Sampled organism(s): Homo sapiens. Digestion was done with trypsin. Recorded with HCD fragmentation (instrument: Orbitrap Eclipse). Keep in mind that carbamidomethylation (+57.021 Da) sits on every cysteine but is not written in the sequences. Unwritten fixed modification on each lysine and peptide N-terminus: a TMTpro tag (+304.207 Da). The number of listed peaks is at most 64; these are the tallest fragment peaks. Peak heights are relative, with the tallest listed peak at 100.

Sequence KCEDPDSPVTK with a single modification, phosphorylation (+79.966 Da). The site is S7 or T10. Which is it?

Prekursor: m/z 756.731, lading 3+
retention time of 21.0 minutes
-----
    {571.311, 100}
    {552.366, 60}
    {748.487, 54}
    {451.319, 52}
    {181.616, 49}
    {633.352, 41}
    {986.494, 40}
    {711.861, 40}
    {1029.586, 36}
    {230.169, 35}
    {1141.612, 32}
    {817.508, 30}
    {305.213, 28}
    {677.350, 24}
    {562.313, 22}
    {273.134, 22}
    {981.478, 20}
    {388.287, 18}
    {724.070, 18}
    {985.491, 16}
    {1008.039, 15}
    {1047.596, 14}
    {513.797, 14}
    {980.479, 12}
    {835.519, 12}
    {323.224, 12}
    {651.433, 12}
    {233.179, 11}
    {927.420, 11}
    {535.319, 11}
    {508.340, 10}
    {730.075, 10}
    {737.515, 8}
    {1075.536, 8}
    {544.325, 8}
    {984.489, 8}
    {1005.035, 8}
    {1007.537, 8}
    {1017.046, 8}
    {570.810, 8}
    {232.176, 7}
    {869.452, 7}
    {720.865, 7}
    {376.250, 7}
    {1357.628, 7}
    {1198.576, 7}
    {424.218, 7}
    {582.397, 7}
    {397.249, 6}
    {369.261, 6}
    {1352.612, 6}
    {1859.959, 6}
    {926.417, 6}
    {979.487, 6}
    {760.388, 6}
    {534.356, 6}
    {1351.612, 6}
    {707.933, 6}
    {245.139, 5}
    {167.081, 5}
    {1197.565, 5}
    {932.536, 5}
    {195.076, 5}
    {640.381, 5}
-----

The residue carrying it is S7: KCEDPDS[+79.9663]PVTK. On the basis of y2 at 552.366, y3 at 651.433 and y4 at 748.487, the site that fits is S7, not T10.

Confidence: confident
Fragment annotation: 305.21 (tag ion), 369.26 (b1^2), 451.32 (y1), 513.80 (b3^2), 534.36 (y2-18), 552.37 (y2), 571.31 (b4^2), 651.43 (y3), 677.35 (b6^2), 711.86 (b7-98^2), 724.07 (precursor-98^3), 737.52 (b1), 748.49 (y4), 760.39 (b8-98^2), 817.51 (y5-98), 932.54 (y6-98), 1029.59 (y7-98), 1141.61 (b4)